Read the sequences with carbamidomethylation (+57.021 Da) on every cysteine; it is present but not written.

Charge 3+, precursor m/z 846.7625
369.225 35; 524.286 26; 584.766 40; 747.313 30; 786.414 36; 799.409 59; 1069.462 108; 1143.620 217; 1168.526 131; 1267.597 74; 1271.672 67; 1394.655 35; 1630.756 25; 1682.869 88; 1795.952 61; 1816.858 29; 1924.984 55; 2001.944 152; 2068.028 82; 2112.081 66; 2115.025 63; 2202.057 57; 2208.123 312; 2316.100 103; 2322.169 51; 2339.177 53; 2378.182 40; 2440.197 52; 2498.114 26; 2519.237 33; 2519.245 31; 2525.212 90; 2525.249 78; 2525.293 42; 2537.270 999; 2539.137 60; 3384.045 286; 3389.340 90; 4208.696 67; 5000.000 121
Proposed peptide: YDGRDDFTVVVQPFMAKTVPPR (prob. 60%)
Observed mass: 2537.266 Da
Identified fragments: 369.23 y3 | 584.77 b10(2+) | 1069.46 b9 | 1143.62 y10 | 1168.53 b10 | 1267.60 b11 | 1271.67 y11

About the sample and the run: The specimen is from Adineta vaga. Enzyme used for proteolysis: trypsin. Instrument = timsTOF Pro.